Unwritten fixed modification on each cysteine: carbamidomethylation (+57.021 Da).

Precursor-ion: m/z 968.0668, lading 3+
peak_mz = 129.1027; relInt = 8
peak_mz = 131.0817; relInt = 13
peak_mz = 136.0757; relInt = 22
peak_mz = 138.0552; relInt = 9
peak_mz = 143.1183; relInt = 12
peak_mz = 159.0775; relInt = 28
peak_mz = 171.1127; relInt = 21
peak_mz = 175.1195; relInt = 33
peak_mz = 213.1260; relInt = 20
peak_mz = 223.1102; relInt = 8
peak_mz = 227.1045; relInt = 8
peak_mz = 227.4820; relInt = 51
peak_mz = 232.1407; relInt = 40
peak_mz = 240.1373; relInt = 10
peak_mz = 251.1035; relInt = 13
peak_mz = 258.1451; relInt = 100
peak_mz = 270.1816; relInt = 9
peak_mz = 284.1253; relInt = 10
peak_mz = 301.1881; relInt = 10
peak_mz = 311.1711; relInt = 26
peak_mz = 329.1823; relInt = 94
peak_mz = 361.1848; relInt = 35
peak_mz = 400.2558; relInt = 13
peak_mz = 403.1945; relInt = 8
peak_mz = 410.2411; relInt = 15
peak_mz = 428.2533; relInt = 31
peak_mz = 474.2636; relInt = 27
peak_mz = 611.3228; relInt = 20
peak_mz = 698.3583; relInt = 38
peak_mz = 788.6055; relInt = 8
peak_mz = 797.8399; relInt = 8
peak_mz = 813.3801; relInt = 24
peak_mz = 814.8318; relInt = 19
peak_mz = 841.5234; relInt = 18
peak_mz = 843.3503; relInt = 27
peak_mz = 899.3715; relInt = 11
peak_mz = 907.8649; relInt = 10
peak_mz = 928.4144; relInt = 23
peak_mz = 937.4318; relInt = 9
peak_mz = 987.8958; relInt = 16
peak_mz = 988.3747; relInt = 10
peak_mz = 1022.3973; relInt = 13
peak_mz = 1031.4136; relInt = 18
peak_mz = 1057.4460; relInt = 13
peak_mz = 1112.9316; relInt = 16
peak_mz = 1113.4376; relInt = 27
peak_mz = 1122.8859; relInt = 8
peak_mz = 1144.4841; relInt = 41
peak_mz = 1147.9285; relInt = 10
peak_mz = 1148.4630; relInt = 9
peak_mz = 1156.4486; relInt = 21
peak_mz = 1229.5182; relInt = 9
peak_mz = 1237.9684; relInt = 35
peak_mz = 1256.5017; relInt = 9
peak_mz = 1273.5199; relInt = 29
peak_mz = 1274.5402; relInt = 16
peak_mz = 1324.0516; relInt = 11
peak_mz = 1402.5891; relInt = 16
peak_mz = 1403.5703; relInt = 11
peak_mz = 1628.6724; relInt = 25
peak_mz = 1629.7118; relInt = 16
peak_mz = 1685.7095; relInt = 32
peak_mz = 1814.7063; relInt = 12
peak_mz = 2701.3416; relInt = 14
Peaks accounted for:
m/z 175.1195: y1
m/z 232.1407: y2
m/z 361.1848: y3
m/z 474.2636: y4
m/z 611.3228: y5
m/z 698.3583: y6
m/z 813.3801: y7
m/z 928.4144: y8
m/z 1057.4460: y9
m/z 1144.4841: y10
m/z 1273.5199: y11
m/z 1402.5891: y12
m/z 1628.6724: y14
m/z 814.8318: y14²⁺
m/z 1685.7095: y15
m/z 843.3503: y15²⁺
m/z 1814.7063: y16
m/z 907.8649: y16²⁺
m/z 987.8958: y17²⁺
m/z 1031.4136: y18²⁺
m/z 1112.9316: y19²⁺
m/z 1156.4486: y20²⁺
m/z 1237.9684: y21²⁺
m/z 159.0775: b2
m/z 258.1451: b3
m/z 329.1823: b4
m/z 428.2533: b5
m/z 1274.5402: b12
m/z 899.3715: y16-NH3²⁺
m/z 1022.3973: y18-H2O²⁺
m/z 1147.9285: y20-NH3²⁺
m/z 240.1373: b3-H2O
m/z 311.1711: b4-H2O
m/z 410.2411: b5-H2O
m/z 1256.5017: b12-H2O
m/z 131.0817: a2
m/z 301.1881: a4
m/z 400.2558: a5
m/z 143.1183: AV-CO internal
m/z 171.1127: AV internal
m/z 223.1102: YS-CO internal
m/z 227.1045: PE internal
m/z 251.1035: YS internal
m/z 270.1816: VAV internal
m/z 284.1253: EGP internal
m/z 136.0757: immonium Y
m/z 1113.4376: y19²⁺ 13C
Peptide call: SAVAVYSYSCEGPEEESEDDSHLEGR (prob. 99%)
Backbone bonds with an ion: 23 of 25

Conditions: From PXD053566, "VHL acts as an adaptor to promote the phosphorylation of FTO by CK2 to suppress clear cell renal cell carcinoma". Taxonomy: Homo sapiens. The sample was digested using trypsin. MS2 spectra: HCD, acquired on Q Exactive HF.